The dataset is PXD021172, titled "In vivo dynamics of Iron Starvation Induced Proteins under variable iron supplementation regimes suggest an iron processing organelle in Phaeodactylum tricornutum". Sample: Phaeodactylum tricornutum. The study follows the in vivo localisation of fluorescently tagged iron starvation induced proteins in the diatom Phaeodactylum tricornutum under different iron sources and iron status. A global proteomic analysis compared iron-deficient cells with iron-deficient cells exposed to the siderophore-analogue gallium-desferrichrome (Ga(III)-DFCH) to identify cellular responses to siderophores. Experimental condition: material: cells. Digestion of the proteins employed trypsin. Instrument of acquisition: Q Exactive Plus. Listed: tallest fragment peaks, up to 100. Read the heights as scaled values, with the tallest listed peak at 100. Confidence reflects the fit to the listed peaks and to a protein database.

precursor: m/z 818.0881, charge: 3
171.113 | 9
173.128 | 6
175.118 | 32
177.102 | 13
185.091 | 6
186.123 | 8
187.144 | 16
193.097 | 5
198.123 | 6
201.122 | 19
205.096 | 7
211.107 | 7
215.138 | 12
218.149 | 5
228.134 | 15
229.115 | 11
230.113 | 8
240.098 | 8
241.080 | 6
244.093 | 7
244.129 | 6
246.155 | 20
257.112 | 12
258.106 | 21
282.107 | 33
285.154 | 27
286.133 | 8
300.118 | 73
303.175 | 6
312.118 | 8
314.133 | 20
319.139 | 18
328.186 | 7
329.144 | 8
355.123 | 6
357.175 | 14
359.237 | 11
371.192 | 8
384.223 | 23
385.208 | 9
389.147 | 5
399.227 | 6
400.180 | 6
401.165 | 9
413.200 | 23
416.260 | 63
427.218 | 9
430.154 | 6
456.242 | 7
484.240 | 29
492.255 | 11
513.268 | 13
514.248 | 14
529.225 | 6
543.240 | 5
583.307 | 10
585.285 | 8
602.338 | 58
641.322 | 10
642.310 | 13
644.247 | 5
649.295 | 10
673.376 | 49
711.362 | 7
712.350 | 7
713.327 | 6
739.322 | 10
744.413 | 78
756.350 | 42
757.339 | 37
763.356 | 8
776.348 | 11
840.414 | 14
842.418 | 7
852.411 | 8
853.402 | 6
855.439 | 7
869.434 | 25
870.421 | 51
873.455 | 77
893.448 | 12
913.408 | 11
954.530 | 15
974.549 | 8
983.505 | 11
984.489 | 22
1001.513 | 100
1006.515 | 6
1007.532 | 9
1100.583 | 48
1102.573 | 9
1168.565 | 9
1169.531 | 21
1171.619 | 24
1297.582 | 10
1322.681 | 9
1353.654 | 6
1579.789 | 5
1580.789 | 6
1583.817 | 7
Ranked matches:
* [Carbamidomethyl]-INVEQDLPSDLAVQEAAWGLAR (likely, 80%)
What each peak is: [(175.118, "y1 +R"), (246.155, "y2 +A"), (359.237, "y3 +L"), (416.260, "y4 +G"), (602.338, "y5 +W"), (673.376, "y6 +A"), (744.413, "y7 +A"), (873.455, "y8 +E"), (1001.513, "y9 +Q"), (1100.583, "y10 +V"), (1171.619, "y11 +A"), (1583.817, "y15"), (171.113, "b1 +[Carbamidomethyl]-I"), (285.154, "b2 +N"), (384.223, "b3 +V"), (513.268, "b4 +E"), (641.322, "b5 +Q"), (756.350, "b6 +D"), (869.434, "b7 +L"), (1579.789, "b14"), (855.439, "y8-H2O"), (983.505, "y9-H2O"), (984.489, "y9-NH3"), (492.255, "y9-H2O++"), (739.322, "b6-NH3"), (852.411, "b7-NH3"), (185.091, "internal-PS"), (228.134, "internal-VQ"), (230.113, "internal-EQ-CO"), (240.098, "internal-EQ-H2O"), (244.093, "internal-QD"), (258.106, "internal-EQ"), (282.107, "internal-PSD-H2O"), (300.118, "internal-PSD"), (329.144, "internal-QEA"), (357.175, "internal-VEQ"), (400.180, "internal-QEAA"), (413.200, "internal-DLPS"), (484.240, "internal-PSDLA"), (583.307, "internal-PSDLAV"), (1580.789, "b14 M+1")]